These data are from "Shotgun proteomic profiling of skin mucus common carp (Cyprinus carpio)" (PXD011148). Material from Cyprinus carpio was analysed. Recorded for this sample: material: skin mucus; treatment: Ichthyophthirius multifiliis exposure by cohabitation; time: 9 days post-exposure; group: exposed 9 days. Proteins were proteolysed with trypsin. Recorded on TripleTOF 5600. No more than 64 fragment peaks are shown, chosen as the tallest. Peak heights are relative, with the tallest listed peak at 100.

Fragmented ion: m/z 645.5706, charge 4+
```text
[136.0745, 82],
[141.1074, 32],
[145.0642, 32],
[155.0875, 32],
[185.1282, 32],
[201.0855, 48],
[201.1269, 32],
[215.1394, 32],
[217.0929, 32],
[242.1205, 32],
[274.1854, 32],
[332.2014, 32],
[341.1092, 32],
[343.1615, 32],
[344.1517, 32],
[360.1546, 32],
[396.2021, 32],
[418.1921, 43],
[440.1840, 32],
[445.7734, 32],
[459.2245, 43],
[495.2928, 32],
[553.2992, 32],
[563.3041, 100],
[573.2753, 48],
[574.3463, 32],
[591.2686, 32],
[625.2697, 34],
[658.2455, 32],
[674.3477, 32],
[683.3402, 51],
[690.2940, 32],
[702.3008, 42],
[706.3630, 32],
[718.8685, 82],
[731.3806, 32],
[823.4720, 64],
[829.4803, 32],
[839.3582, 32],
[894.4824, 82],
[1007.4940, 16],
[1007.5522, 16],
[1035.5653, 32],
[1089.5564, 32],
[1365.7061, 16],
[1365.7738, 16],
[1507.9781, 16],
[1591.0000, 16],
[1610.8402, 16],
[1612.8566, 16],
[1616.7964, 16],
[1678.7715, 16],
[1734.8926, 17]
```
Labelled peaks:
563.3041 → y4
136.0745 → immonium Y
718.8685 → y12++
894.4824 → y7
683.3402 → y11++
573.2753 → b6-H2O
343.1615 → internal NDL
440.1840 → internal FYE
553.2992 → y9-NH3++
674.3477 → y11-H2O++
1007.5522 → y8
1365.7061 → y11
Top hit: STAISMFYELAENDLAFIKQC(cam)K (possible, 60%)